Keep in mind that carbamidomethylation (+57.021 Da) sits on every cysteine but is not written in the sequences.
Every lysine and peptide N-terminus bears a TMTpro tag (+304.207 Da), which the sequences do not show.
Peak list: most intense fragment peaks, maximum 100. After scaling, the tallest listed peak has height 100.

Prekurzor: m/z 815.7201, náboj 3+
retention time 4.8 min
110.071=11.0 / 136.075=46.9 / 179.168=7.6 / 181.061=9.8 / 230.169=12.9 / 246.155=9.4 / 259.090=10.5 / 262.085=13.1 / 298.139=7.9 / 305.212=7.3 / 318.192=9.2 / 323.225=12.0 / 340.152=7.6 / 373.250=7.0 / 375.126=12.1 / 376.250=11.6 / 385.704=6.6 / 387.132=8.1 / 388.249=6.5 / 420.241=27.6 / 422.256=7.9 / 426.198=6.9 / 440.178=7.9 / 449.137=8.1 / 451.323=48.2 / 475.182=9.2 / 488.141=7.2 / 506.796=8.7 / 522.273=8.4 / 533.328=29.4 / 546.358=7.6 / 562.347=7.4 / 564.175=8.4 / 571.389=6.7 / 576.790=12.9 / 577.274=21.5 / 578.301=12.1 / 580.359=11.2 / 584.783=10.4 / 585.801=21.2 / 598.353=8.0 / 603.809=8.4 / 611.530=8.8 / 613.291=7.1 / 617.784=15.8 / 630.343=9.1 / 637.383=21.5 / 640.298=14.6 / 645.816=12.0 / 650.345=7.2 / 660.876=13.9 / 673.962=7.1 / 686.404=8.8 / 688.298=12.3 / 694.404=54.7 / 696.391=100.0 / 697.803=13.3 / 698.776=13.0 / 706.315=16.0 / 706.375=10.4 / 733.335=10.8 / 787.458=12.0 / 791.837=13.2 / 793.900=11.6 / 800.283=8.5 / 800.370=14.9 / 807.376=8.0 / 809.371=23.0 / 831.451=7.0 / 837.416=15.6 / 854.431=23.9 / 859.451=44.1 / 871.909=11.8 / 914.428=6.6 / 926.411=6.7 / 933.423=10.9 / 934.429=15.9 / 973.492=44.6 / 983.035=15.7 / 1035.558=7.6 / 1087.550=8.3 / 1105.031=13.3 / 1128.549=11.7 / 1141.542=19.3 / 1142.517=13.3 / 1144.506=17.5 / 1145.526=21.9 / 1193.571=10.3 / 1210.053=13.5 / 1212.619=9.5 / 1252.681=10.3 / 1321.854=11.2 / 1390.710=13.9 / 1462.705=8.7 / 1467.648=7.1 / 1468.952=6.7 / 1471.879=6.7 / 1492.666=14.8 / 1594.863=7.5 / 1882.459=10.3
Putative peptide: DIYYNNM(+15.99)EEVCGGEK
How sure: 99%
Mods: oxidation on M7
Elemental formula: C92[13C]14H163N21[15N]4O36S2
Intensity explained: 37%
Cleavages seen: 12 of 14
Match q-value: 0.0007
Organism: Homo sapiens
Stretches of unproven order: M7-E9
Identified fragments: 136.075 imm Y, 305.212 tag ion, 420.241 b1, 451.323 y1, 533.328 b2, 562.347 y2-H2O, 580.359 y2, 637.383 y3, 694.404 y4, 696.391 b3, 831.451 a4, 837.416 y5-NH3, 854.431 y5, 859.451 b4, 973.492 b5, 1087.550 b6, 1193.571 y8-H2O, 1492.666 b9

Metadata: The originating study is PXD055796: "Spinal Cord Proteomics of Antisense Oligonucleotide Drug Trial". The sample was taken from Homo sapiens. Experimental condition: run type: fraction series; material: spinal cord tissue; extract: high-pH reversed-phase peptide fraction; fraction: 49. Enzymatic digestion was performed using trypsin. MS instrument: Orbitrap Astral | fragmentation: HCD.